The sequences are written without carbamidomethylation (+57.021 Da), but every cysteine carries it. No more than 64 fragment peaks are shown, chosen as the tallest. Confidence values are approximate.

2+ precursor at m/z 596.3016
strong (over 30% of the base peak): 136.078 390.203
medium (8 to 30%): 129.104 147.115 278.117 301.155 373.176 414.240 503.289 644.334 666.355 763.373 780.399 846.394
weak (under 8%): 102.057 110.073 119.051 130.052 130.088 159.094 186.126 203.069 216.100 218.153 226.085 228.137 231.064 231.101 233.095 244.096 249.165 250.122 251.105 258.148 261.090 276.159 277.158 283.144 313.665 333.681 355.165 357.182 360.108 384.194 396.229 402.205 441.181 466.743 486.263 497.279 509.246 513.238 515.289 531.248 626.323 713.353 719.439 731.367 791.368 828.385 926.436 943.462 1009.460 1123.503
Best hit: TSAHLDYWAK
Probability correct: 0.90
Lower-ranked matches: none found
Elemental formula: C55H78N14O16; Error: +13.9 ppm; Explained intensity: 26%; Backbone bonds with an ion: 3 of 9; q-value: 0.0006; Protein: DUF488 family protein (RAK27_06525, A0AAW9JS10); Position in protein: 32-41; Organism: Carnobacterium maltaromaticum; Neutral mass: 1190.589 Da; Stretches of unproven order: T1-A3, H4-W8
Peak assignments: 110.07 imm. H | 130.09 y1-17 | 136.08 imm. Y | 147.12 y1 | 159.09 imm. W | 218.15 y2 | 466.74 y7^2

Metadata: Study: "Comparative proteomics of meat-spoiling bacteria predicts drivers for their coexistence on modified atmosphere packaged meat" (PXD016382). Conditions of this sample: material: bacterial cells; medium: meat simulation medium; time: exponential growth phase. The protein sample was treated with trypsin for digestion. Fragmentation: HCD; instrument: Q Exactive HF-X.